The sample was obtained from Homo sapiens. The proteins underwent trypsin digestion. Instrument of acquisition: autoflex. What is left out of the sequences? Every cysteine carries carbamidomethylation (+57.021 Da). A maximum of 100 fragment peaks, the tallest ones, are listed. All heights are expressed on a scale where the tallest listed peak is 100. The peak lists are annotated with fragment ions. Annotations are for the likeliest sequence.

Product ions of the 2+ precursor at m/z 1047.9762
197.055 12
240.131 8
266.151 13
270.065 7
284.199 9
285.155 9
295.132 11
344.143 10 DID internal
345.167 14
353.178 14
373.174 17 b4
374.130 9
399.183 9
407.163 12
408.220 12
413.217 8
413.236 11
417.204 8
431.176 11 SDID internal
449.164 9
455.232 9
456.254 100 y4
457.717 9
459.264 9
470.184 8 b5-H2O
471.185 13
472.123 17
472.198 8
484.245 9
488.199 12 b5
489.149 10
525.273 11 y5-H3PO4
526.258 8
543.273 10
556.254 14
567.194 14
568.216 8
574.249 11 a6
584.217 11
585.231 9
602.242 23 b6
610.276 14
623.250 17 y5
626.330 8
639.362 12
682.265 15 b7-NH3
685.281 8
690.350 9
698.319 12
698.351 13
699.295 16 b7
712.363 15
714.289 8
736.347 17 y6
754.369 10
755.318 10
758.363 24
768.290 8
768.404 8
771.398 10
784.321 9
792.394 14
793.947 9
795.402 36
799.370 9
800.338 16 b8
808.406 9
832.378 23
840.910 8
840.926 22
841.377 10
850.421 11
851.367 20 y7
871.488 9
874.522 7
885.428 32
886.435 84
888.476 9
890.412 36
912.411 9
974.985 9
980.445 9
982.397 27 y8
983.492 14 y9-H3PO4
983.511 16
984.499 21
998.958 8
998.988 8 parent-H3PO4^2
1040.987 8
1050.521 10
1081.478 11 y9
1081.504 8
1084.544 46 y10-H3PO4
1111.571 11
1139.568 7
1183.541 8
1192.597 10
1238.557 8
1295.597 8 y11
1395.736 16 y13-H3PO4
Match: GSDIDNPTLTVMDIS(+79.97)PPSR - 98%
Calculated mass: 2093.9341 Da
Mass error: +1.8 ppm
Intensity explained: 31%
From protein: Mitogen-activated protein kinase kinase kinase 2 (MAP3K2, Q9Y2U5)
Protein's organism: Homo sapiens
Residues whose order the peaks leave open: G1-I4, L9-T10, P16-R19